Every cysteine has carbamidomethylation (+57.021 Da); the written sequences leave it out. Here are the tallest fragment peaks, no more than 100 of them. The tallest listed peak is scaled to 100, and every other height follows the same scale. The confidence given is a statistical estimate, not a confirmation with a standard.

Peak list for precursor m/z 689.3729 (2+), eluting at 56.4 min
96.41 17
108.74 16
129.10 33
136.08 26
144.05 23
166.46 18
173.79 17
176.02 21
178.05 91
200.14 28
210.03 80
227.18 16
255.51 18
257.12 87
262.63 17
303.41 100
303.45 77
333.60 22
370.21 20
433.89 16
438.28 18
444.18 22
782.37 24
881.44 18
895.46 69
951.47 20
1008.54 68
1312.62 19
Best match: AANILLNTEGYAK (prob. 0.90)
Modified residues: none
Molecular formula: C61H100N16O20
Precursor mass error: +0.9 ppm
Share of listed intensity explained: 33%
Bonds covered: 4 of 12
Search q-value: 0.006
Species: Drosophila virilis
Order not shown by the fragments: A1-N3, N7-K13
Assigned peaks: y1-H2O at 129.10, Imm-Y at 136.08, b3 at 257.12, b4 at 370.21, y7 at 782.37, y8 at 895.46, y9 at 1008.54

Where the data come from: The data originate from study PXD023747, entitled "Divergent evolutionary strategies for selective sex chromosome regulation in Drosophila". The sample analysed here came from Drosophila virilis. FLAG pull-down; on-bead trypsin digestion, reduction, alkylation, desalting; Ultimate 3000 nanoLC, 15 cm ReproSil C18-AQ column, 50-min acetonitrile gradient; Q Exactive HF, data-dependent top-10 acquisition, label-free. Digestion of the proteins employed trypsin. Instrument: Q Exactive HF; fragmentation: HCD.